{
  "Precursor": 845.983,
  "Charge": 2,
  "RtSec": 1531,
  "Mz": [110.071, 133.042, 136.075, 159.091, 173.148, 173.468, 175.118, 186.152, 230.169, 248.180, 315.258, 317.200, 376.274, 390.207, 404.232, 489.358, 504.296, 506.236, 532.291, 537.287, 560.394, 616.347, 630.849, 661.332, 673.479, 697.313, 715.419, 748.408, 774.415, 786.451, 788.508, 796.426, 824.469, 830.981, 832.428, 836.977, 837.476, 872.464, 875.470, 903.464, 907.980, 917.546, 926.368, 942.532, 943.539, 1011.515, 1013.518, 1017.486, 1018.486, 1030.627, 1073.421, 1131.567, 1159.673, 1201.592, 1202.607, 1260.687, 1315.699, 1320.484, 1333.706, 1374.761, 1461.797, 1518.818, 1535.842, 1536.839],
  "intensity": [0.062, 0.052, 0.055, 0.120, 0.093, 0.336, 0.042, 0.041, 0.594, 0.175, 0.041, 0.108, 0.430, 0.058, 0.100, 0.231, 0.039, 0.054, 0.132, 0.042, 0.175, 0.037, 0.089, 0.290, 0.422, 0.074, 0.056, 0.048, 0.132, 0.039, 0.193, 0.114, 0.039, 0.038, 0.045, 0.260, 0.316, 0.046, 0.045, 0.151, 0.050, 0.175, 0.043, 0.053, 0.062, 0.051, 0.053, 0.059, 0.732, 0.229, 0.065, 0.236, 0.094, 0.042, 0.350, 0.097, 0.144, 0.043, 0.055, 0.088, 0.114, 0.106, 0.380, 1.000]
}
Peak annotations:
- b7, 1018.486
- cleaved tag, 230.169
- y1, 376.274
- y4, 673.479
- b9, 1202.607
- p-NH3^2, 837.476
- b4, 661.332
- p-H2O^2, 836.977
- b8, 1131.567
- y2, 489.358
- y7, 1030.627
- y5, 788.508
- y3, 560.394
- y6, 917.546
- b6, 903.464
- b10, 1315.699
- b3, 532.291
- b5, 774.415
- b1, 317.200
- b2, 404.232
- y8, 1159.673
- y10, 1374.761
- a3, 504.296
Best hit: [TMT6plex]-SSQELEDLALK[TMT6plex]
Confidence in the match: 0.99
Runners-up: n/a
Molecular formula: C68[13C]8H129N15[15N]2O25
Theoretical neutral mass: 1689.9555 Da
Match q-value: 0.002
Protein: Tyrosinase copper-binding domain-containing protein (CTHT_0047000, G0S9S6)
Species: Chaetomium thermophilum
Peptide ends: one end was not made by the enzyme

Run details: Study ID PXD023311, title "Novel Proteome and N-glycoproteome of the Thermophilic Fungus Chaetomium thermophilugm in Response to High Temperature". The sample originates from Thermochaetoides thermophila. Mycelium ground in liquid nitrogen, phenol extraction, trypsin digestion, TMT-10plex labelling, high-pH reversed-phase fractionation; HILIC glycopeptide enrichment with PNGase F deglycosylation; nanoLC-MS/MS data-dependent acquisition on Orbitrap. Sample conditions: strain: CGMCC 3.17990; material: mycelium; medium: CCM medium; time: 3 days growth; temperature: 30, 50 and 55 °C mixed in one TMT set; fraction: 10. Cleavage enzyme: trypsin. MS/MS on Q Exactive Plus, fragmentation by HCD.